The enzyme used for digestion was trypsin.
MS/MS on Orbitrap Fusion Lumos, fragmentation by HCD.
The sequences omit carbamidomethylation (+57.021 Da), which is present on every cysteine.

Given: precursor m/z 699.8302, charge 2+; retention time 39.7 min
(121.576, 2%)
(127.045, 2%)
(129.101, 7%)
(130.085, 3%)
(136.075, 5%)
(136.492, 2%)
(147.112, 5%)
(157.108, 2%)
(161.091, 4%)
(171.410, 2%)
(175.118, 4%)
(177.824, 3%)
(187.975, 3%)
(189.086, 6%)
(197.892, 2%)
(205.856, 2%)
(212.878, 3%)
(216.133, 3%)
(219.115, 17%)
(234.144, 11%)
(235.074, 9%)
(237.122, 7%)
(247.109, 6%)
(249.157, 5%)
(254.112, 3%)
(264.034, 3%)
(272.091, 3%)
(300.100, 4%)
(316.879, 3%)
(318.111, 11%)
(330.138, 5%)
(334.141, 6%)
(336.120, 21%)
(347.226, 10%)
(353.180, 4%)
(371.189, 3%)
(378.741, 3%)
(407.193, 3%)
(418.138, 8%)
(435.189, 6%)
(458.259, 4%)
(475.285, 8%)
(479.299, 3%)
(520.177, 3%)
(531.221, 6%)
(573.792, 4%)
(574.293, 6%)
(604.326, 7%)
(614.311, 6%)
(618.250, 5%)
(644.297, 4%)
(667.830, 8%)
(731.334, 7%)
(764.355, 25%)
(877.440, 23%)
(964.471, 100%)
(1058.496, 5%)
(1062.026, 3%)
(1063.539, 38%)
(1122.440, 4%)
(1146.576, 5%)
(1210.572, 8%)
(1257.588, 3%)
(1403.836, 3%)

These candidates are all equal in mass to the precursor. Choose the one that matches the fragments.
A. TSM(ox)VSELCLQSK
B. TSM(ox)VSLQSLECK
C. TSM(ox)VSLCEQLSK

C, which is TSM(ox)VSLCEQLSK. Series b and y, matched ions: 11 for A, 9 for B and 13 for C.

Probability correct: 0.99
Assignments:
y(1)-H2O: 129.101
y(1)-NH3: 130.085
y(1): 147.112
a(2): 161.091
b(2): 189.086
y(2)-H2O: 216.133
internal-M(ox)V-CO: 219.115
y(2): 234.144
internal-SM(ox): 235.074
internal-M(ox)V: 247.109
b(3)-H2O: 318.111
internal-SM(ox)V: 334.141
b(3): 336.120
y(3): 347.226
b(4)-CH4SO: 371.189
a(4): 407.193
internal-CEQ: 418.138
b(4): 435.189
y(4)-NH3: 458.259
y(4): 475.285
internal-LCEQ: 531.221
y(5): 604.326
p-CH4SO++: 667.830
b(7)-CH4SO: 731.334
y(6): 764.355
y(7): 877.440
y(8): 964.471
y(9): 1063.539
y(10)-CH4SO: 1146.576
y(10): 1210.572